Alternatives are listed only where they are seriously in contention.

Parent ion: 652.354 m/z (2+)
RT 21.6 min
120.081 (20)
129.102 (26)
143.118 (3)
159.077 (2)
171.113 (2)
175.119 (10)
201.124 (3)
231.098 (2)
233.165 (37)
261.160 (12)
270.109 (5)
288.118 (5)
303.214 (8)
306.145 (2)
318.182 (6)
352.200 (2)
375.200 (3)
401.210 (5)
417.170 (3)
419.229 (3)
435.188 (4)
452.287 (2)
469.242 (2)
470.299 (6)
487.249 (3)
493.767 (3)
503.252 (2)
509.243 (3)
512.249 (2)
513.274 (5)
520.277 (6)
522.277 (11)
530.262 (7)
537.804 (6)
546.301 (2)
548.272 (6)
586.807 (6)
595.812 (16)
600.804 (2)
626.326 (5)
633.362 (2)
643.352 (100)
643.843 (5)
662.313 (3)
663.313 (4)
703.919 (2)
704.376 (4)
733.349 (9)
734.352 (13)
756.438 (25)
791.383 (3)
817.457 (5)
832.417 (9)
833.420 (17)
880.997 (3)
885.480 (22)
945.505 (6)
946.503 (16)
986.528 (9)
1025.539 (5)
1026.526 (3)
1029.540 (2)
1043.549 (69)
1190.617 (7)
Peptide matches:
1. LFGTEIPNEKR (confidence 99%)
Matched intensity: 72%
Protein's organism: Akkermansia muciniphila
Precursor neutral mass: 1302.693 Da
Stretches of unproven order: N8-E9
Ions assigned: 175.119 y1 | 303.214 y2 | 546.301 y4 | 643.352 y5 | 756.438 y6 | 885.480 y7 | 986.528 y8 | 493.767 y8²⁺ | 1043.549 y9 | 522.277 y9²⁺ | 1190.617 y10 | 595.812 y10²⁺ | 261.160 b2 | 318.182 b3 | 419.229 b4 | 548.272 b5 | 626.326 y5-NH3 | 1025.539 y9-H2O | 1026.526 y9-NH3 | 513.274 y9-H2O²⁺ | 586.807 y10-H2O²⁺ | 530.262 b5-H2O | 233.165 a2 | 520.277 a5 | 643.843 precursor-NH3²⁺ | 159.077 int(GT) | 231.098 int(TE) | 270.109 int(GTE-H2O) | 288.118 int(GTE) | 306.145 int(FGT) | 435.188 int(FGTE) | 469.242 int(PNEK) | 120.081 immonium F
Looks chimeric with: DLKLVAATDAER, charge 2, m/z 651.36; its peaks: 375.200 y3 | 470.299 b4 | 662.313 y6 | 733.349 y7 | 832.417 y8 | 945.505 y9

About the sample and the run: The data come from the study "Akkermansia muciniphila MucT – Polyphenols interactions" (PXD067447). Species sampled: Akkermansia muciniphila ATCC BAA-835. The sample: strain: MucT (ATCC BAA-835); material: cells; medium: basal medium; treatment: vehicle control; time: 21 h. The proteins were cleaved with trypsin. Instrument: Orbitrap Exploris 480, HCD.